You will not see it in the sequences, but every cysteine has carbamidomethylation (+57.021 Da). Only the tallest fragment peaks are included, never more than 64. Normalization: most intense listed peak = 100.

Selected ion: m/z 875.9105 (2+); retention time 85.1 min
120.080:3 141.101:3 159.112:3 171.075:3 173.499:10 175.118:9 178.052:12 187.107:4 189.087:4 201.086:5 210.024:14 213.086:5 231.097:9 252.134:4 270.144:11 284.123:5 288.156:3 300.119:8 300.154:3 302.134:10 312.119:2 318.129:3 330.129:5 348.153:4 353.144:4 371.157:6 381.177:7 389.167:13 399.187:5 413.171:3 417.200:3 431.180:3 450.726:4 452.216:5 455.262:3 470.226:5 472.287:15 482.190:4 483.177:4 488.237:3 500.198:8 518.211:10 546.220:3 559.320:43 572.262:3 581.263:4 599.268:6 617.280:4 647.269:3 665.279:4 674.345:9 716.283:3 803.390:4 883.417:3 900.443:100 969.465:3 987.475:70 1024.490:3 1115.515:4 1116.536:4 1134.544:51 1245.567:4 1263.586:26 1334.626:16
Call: VSTEAEFSPEDSPSIR
Match probability: 0.99
Other candidates: none found
Modifications: none | Elemental formula: C74H115N19O30 | Matched intensity: 80% | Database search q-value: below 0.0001 | Protein match: Phosphoinositide 3-kinase adapter protein 1 (Pik3ap1, Q9EQ32) | Species: Mus musculus | Order taken from the database: V1-S2, P13-I15
Ion assignments: 900.443 [y8], 987.475 [y9], 1134.544 [y10], 559.320 [y5], 1263.586 [y11], 1334.626 [y12], 472.287 [y4], 389.167 [internal STEA], 270.144 [b3-H2O], 302.134 [internal TEA], 674.345 [y6], 231.097 [internal TE], 175.118 [y1], 300.119 [internal DSP], 599.268 [b6-H2O], 399.187 [b4-H2O], 201.086 [internal EA], 284.123 [internal TEA-H2O], 470.226 [b5-H2O], 330.129 [internal EAE], 213.086 [internal TE-H2O], 617.280 [b6], 1245.567 [y11-H2O], 348.153 [internal AEF], 189.087 [internal ST], 450.726 [y8++], 803.390 [y7], 187.107 [b2], 1116.536 [y10-H2O], 318.129 [internal STE], 431.180 [internal TEAE], 883.417 [y8-NH3], 159.112 [a2], 488.237 [b5], 417.200 [b4], 171.075 [internal ST-H2O], 455.262 [y4-NH3], 288.156 [b3], 120.080 [F immonium], 969.465 [y9-H2O], 312.119 [internal EAE-H2O]

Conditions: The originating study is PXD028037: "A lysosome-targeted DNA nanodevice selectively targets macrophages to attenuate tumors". Origin (species): Mus musculus. Cleavage enzyme: trypsin. Note that the data were acquired on Orbitrap Fusion Lumos with HCD fragmentation.